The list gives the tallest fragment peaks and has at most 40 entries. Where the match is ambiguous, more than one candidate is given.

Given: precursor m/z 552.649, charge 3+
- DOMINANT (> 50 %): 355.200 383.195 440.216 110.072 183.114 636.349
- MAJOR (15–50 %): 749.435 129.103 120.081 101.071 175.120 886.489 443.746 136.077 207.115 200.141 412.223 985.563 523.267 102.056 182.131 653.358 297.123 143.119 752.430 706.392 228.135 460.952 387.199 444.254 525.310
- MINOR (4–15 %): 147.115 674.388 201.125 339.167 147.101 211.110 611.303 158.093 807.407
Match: QVQTTLVHILNAYR (99%)
Intensity explained: 51% | Bond coverage: 7 of 13 | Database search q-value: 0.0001 | Source protein: Isoleucine--tRNA ligase, mitochondrial (ISM1, P48526) | Protein positions: 820-833 | Organism: Saccharomyces cerevisiae | Neutral mass: 1654.925 Da
Marked peaks: 440.216 is b4-NH3, 110.072 is imm. H, 636.349 is y5, 749.435 is y6, 101.071 is a1, 175.120 is y1, 886.489 is y7, 443.746 is y7^2+, 136.077 is imm. Y, 200.141 is a2, 985.563 is y8, 523.267 is y4, 653.358 is b6-H2O, 752.430 is b7-H2O, 706.392 is y12-NH3^2+, 228.135 is b2, 339.167 is b3-NH3, 211.110 is b2-NH3, 158.093 is y1-NH3

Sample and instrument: The sample analysed here came from Saccharomyces cerevisiae. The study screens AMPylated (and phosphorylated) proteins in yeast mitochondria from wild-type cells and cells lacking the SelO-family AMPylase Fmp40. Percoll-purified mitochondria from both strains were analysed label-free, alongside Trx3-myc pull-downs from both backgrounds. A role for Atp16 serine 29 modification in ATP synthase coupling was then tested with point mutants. Conditions of this sample: material: mitochondria; genotype: fmp40 deletion; method: Orbitrap Exploris 480, DDA positive mode. The digesting enzyme was trypsin. Which fragmentation method? HCD.